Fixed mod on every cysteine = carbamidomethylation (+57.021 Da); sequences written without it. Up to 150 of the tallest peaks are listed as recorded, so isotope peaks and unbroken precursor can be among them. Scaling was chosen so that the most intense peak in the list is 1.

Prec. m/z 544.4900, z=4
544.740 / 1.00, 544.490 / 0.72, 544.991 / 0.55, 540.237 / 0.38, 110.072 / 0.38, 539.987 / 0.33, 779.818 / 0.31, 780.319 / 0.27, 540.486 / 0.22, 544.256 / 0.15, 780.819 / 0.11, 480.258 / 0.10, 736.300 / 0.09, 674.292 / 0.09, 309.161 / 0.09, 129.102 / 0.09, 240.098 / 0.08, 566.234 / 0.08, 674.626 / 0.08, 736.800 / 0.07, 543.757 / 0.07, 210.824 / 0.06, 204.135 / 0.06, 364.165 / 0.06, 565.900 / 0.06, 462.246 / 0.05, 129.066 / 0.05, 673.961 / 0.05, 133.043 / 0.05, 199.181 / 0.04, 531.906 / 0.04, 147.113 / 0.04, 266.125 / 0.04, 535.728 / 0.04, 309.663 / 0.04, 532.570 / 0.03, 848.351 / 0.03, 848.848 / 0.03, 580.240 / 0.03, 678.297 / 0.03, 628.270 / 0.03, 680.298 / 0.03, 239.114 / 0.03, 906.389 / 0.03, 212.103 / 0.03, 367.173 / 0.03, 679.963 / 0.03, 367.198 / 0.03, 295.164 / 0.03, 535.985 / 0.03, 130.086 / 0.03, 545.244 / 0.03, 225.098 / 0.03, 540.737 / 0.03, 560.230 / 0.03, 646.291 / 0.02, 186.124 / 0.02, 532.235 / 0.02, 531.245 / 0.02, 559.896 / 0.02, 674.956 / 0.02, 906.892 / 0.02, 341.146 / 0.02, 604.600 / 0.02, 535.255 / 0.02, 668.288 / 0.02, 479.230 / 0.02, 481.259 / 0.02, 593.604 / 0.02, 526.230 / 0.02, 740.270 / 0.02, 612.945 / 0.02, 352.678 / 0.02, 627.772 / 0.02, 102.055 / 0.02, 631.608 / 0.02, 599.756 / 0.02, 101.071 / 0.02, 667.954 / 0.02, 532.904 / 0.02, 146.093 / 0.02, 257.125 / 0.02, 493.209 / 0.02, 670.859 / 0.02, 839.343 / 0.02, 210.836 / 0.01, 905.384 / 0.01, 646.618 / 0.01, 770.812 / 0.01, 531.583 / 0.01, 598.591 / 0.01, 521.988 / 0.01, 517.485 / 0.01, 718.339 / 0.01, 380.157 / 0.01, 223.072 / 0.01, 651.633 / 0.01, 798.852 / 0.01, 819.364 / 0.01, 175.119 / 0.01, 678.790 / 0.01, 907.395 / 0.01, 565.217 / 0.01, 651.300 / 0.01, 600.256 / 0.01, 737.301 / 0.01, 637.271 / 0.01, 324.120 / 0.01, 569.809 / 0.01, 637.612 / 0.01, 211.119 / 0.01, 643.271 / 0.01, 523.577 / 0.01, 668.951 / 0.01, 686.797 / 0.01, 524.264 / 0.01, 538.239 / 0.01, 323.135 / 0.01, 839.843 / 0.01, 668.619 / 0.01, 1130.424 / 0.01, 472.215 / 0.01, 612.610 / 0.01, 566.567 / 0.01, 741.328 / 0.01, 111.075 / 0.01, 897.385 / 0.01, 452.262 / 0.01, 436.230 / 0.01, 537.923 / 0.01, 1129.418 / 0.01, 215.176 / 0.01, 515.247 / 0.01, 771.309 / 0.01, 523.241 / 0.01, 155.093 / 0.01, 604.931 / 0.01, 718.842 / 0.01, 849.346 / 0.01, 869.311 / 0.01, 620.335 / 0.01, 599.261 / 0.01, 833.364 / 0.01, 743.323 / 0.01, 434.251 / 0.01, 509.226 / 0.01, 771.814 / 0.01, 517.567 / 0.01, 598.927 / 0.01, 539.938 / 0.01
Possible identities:
* HQTIHSGERPYECSECGK (almost certain)
PTMs: only the fixed ones | Precursor mass error: +1.8 ppm | Explained intensity: 77% | Bond coverage: 15 of 17 | From protein: Zinc finger protein 547 (ZNF547, Q8IVP9) | Residues: 230-247 | Organism: Homo sapiens | Precursor neutral mass: 2173.931 Da | Order not fixed by the main ion series: G7-E8, P10-Y11
What each peak is: Q immonium (101.071); E immonium (102.055); H immonium (110.072); H immonium 13C (111.075); y1-H2O (129.102); y1-NH3 (130.086); C(cam) immonium (133.043); y1 (147.113); y2-H2O (186.124); y2 (204.135); int. HS (225.098); b2 (266.125); b5++ (309.161); b5++ 13C (309.663); b6++ (352.678); y3 (364.165); b3 (367.173); a4 (452.262); b4-H2O (462.246); b12+++ (479.230); b4 (480.258); b4 13C (481.259); y4 (493.209); b9-NH3++ (515.247); b13+++ (532.570); b13+++ 13C (532.904); p-H2O++++ (539.987); p-NH3++++ (540.237); p-NH3++++ 13C (540.486); p-NH3++++ 13C2 (540.737); p++++ (544.490); p++++ 13C (544.740); p++++ 13C2 (544.991); p++++ 13C3 (545.244); y9++ (565.217); y14+++ (565.900); y14+++ 13C (566.234); y14+++ 13C2 (566.567); y5 (580.240); b15+++ (604.600); b15+++ 13C (604.931); y16+++ (637.271); y10++ (643.271); y17+++ (679.963); y17+++ 13C (680.298); b12++ (718.339); b12++ 13C (718.842); y12++ (736.300); y12++ 13C (736.800); y12++ 13C2 (737.301); y6 (740.270); y13-H2O++ (770.812); y13-H2O++ 13C (771.309); y13-H2O++ 13C2 (771.814); y13++ (779.818); y13++ 13C (780.319); y13++ 13C2 (780.819); b14-NH3++ (833.364); y14-H2O++ (839.343); y14-H2O++ 13C (839.843); y14++ (848.351); y14++ 13C (848.848); y14++ 13C2 (849.346); y7 (869.311); b15-H2O++ (897.385); b15++ (906.389); b15++ 13C (906.892); b15++ 13C2 (907.395); y9 (1129.418); y9 13C (1130.424)

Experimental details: The origin of the sample is Homo sapiens. Digest: trypsin. The peptide ions were fragmented by HCD.